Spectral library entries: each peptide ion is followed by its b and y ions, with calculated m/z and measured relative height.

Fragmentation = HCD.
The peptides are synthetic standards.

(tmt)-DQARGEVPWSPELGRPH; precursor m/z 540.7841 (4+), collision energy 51
137.082	10 = y_3(3+)
156.077	879 = y_1
253.130	240 = y_2
345.197	400 = b_1
350.701	90 = b_4(2+)
379.211	70 = b_5(2+)
443.733	999 = b_6(2+)
466.252	140 = y_4
473.256	100 = b_2
493.267	180 = b_7(2+)
541.793	120 = b_8(2+)
544.293	60 = b_3
579.336	170 = y_5
634.833	10 = b_9(2+)
708.379	120 = y_6
805.432	80 = y_7
886.458	60 = b_6
892.464	20 = y_8
985.526	20 = b_7

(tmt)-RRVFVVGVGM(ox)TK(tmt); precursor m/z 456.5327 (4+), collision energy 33
239.165	20 = y_2(2+)
312.683	20 = y_3(2+)
348.561	60 = b_7(3+)
376.276	549 = y_1
381.583	30 = b_8(3+)
386.271	20 = b_1
394.758	20 = b_4(2+)
400.591	150 = b_9(3+)
444.292	40 = b_5(2+)
449.602	10 = b_10(3+)
477.323	569 = y_2
493.827	30 = b_6(2+)
522.337	659 = b_7(2+)
571.872	230 = b_8(2+)
600.382	999 = b_9(2+)
624.359	20 = y_3
673.900	60 = b_10(2+)
681.380	20 = y_4

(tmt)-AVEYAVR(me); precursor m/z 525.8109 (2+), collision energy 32
189.135	999 = y_1
288.203	20 = y_2
301.207	230 = b_1
359.240	30 = y_3
400.276	130 = b_2
522.303	270 = y_4
529.318	370 = b_3
651.346	90 = y_5
692.382	230 = b_4
750.414	160 = y_6
763.419	629 = b_5
862.487	360 = b_6

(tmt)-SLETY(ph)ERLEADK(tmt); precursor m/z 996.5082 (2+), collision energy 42
317.202	529 = b_1
376.276	999 = y_1
430.286	270 = b_2
480.787	60 = y_6(2+)
491.303	130 = y_2
545.309	90 = y_7(2+)
559.329	370 = b_3
562.340	200 = y_3
660.377	180 = b_4
691.382	90 = y_4
715.842	70 = b_9(2+)
804.466	120 = y_5
808.874	110 = b_11(2+)
903.406	40 = b_5
960.568	70 = y_6
1032.449	70 = b_6
1188.550	40 = b_7
1332.640	30 = y_8
1430.677	40 = b_9
1616.741	80 = b_11

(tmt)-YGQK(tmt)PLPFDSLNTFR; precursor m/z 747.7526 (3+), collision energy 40
175.119	450 = y_1
322.187	100 = y_2
393.234	240 = b_1
423.235	70 = y_3
450.255	160 = b_2
468.289	719 = b_4(2+)
516.816	140 = b_5(2+)
537.278	60 = y_4
548.775	10 = y_9(2+)
573.358	529 = b_6(2+)
578.314	310 = b_3
621.884	10 = b_7(2+)
650.362	70 = y_5
695.418	50 = b_8(2+)
737.394	999 = y_6
752.932	340 = b_9(2+)
796.448	170 = b_10(2+)
832.472	50 = y_12(2+)
852.421	140 = y_7
852.990	30 = b_11(2+)
896.501	10 = y_13(2+)
910.011	40 = b_12(2+)
925.012	50 = y_14(2+)
935.571	80 = b_4
999.489	120 = y_8
1032.624	20 = b_5
1034.069	40 = b_14(2+)
1096.542	599 = y_9
1145.708	50 = b_6
1209.626	60 = y_10
1306.679	420 = y_11

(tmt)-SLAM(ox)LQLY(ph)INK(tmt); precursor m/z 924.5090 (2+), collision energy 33
317.202	569 = b_1
376.276	919 = y_1
430.286	849 = b_2
490.319	809 = y_2
501.323	999 = b_3
603.403	549 = y_3
648.359	500 = b_4
761.443	380 = b_5
846.432	579 = y_4
889.501	420 = b_6
959.516	529 = y_5
1002.586	170 = b_7
1087.575	60 = y_6
1200.659	310 = y_7
1245.615	140 = b_8
1347.694	70 = y_8
1418.732	90 = y_9
1472.742	90 = b_10
1531.816	40 = y_10

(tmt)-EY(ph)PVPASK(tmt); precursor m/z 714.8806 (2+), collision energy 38
316.202	20 = y_4(2+)
359.213	380 = b_1
376.276	190 = y_1
463.308	180 = y_2
534.345	40 = y_3
602.242	350 = b_2
631.398	999 = y_4
699.295	70 = b_3
730.466	40 = y_5
798.364	340 = b_4
827.519	310 = y_6
966.453	50 = b_6
1070.548	70 = y_7

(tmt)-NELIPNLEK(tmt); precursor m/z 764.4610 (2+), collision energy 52
344.213	549 = b_1
376.276	150 = y_1
473.256	999 = b_2
505.318	50 = y_2
586.340	180 = b_3
618.402	20 = y_3
699.424	20 = b_4
732.445	10 = y_4
829.498	20 = y_5

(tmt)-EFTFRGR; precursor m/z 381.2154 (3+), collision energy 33
175.119	270 = y_1
194.624	50 = y_3(2+)
232.140	549 = y_2
268.159	160 = y_4(2+)
318.682	90 = y_5(2+)
359.213	999 = b_1
388.242	20 = y_3
392.217	769 = y_6(2+)
455.753	70 = b_5(2+)
506.281	509 = b_2
535.310	20 = y_4
607.329	200 = b_3
636.358	20 = y_5
754.397	20 = b_4
783.426	20 = y_6

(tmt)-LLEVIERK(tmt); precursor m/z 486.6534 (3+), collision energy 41
266.692	180 = y_2(2+)
331.213	30 = y_3(2+)
343.254	320 = b_1
376.276	370 = y_1
387.755	20 = y_4(2+)
437.290	250 = y_5(2+)
456.338	330 = b_2
501.811	50 = y_6(2+)
532.377	30 = y_2
541.842	40 = b_7(2+)
558.353	180 = y_7(2+)
585.381	999 = b_3
661.419	30 = y_3
684.449	450 = b_4
774.503	30 = y_4
797.533	100 = b_5
873.572	40 = y_5
926.576	80 = b_6
1002.615	50 = y_6
1115.699	50 = y_7